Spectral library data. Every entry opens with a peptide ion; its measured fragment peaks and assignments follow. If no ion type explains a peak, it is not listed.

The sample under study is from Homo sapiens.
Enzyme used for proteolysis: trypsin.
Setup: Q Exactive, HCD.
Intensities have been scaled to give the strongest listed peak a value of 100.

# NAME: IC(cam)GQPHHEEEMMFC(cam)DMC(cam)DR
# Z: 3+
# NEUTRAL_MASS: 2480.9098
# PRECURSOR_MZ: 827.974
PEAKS
m/z 110.071 | intensity 100 | ann imm. H
m/z 175.118 | intensity 45 | ann y1
m/z 1003.339 | intensity 31 | ann y7
m/z 856.270 | intensity 28 | ann y6
m/z 120.081 | intensity 24 | ann imm. F
m/z 581.215 | intensity 21 | ann y4
m/z 235.120 | intensity 18 | ann internal PH
m/z 274.121 | intensity 18 | ann b2
m/z 674.772 | intensity 17 | ann b11 2+
m/z 609.251 | intensity 16 | ann b10 2+
m/z 133.043 | intensity 15 | ann imm. C(cam)
m/z 740.290 | intensity 13 | ann b12 2+
m/z 1134.371 | intensity 13 | ann y8
m/z 267.108 | intensity 13 | ann internal HE
m/z 1104.905 | intensity 12 | ann y17 2+
m/z 1012.359 | intensity 10 | ann y15 2+
m/z 276.064 | intensity 10 | ann internal C(cam)D
m/z 207.125 | intensity 9 | ann internal PH-CO
m/z 158.092 | intensity 9 | ann y1-NH3
m/z 1265.415 | intensity 7 | ann y9
Posterior probability: 0.99